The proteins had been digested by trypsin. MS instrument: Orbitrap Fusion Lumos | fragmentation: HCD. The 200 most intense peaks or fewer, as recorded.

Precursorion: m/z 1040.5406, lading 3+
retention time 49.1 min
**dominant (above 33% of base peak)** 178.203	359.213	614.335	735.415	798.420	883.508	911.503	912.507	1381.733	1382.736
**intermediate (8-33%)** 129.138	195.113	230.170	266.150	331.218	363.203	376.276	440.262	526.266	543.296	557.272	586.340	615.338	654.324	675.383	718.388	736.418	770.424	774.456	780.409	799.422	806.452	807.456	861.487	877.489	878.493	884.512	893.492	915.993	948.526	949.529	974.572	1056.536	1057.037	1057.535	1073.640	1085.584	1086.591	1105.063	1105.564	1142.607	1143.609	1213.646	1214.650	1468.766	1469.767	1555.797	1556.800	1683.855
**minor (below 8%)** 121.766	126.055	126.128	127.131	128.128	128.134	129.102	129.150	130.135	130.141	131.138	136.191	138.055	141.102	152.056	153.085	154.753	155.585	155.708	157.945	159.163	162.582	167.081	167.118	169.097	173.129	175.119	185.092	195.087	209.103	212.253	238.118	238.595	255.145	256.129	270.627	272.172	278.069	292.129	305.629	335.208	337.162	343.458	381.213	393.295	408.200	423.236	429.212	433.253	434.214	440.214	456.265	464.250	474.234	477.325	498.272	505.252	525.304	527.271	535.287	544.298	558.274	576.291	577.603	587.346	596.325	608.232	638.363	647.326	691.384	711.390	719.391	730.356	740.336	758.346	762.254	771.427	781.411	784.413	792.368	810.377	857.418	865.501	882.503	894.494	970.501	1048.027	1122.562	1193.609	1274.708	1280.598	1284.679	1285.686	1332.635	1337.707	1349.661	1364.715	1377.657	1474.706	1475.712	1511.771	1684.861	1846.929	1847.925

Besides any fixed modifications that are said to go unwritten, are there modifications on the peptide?
Yes. What should be reported: a TMT 6/10/11-plex tag on the N-terminus.

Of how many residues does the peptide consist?
30 residues.

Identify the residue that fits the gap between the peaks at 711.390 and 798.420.
With a residue mass of 87.032, serine (S) matches the gap of 87.030.

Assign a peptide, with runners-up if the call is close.
[TMT6plex]-EPSAPSIPPPAYQSSPAAGHAAAPPTPAPR - 99%

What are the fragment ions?
911.503	b7
798.420	b6
735.415	y7
614.335	b4
883.508	a7
1381.733	y15
1382.736	y15 isotope
359.213	b1
912.507	b7 isotope
780.409	b6-H2O
1142.607	y12
948.526	y10
1555.797	y17
736.418	y7 isotope
877.489	y9
1105.564	y23++ isotope
718.388	y7-NH3
799.422	b6 isotope
806.452	y8
893.492	b7-H2O
1556.800	y17 isotope
586.340	a4
1057.037	y22++ isotope
884.512	a7 isotope
1468.766	y16
1469.767	y16 isotope
230.170	tag ion
363.203	internal PPPA
543.296	b3
770.424	a6
949.529	y10 isotope
526.266	internal PPPAY
1056.536	y22++
654.324	internal PPPAYQ
1143.609	y12 isotope
615.338	b4 isotope
878.493	y9 isotope
331.218	a1
1105.063	y23++
1683.855	y18
1085.584	y11
1057.535	y22++ 2nd isotope
266.150	internal PPA
1214.650	y13 isotope
557.272	internal PPAYQ
1213.646	y13
129.138	reporter ion
807.456	y8 isotope
195.113	internal PP
1086.591	y11 isotope
440.262	y4
130.141	reporter ion
1684.861	y18 isotope
1284.679	y14
130.135	reporter ion
719.391	y7-NH3 isotope
429.212	internal PPAY
894.494	b7-H2O isotope
505.252	internal PAAGHA
256.129	internal PSA
464.250	internal PPTPA
1847.925	y19 isotope
781.411	b6-H2O isotope
292.129	internal YQ
596.325	b4-H2O
255.145	y2-NH3
167.118	internal PP-CO
128.134	reporter ion
169.097	internal AP
423.236	y4-NH3
126.128	reporter ion
638.363	y6
587.346	a4 isotope
272.172	y2
456.265	b2
711.390	b5
1285.686	y14 isotope
1048.027	y22-NH3++
1364.715	y15-NH3
544.298	b3 isotope
440.214	internal PSAPS
1846.929	y19
167.081	internal PS-H2O
337.162	internal AAGH
127.131	reporter ion
527.271	internal PPPAY isotope
558.274	internal PPAYQ isotope
209.103	internal HA
434.214	internal PAAGH
771.427	a6 isotope
185.092	internal PS
141.102	internal AP-CO
175.119	y1
195.087	internal GH
238.118	internal PSA-H2O
131.138	reporter ion
128.128	reporter ion

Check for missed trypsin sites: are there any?
None.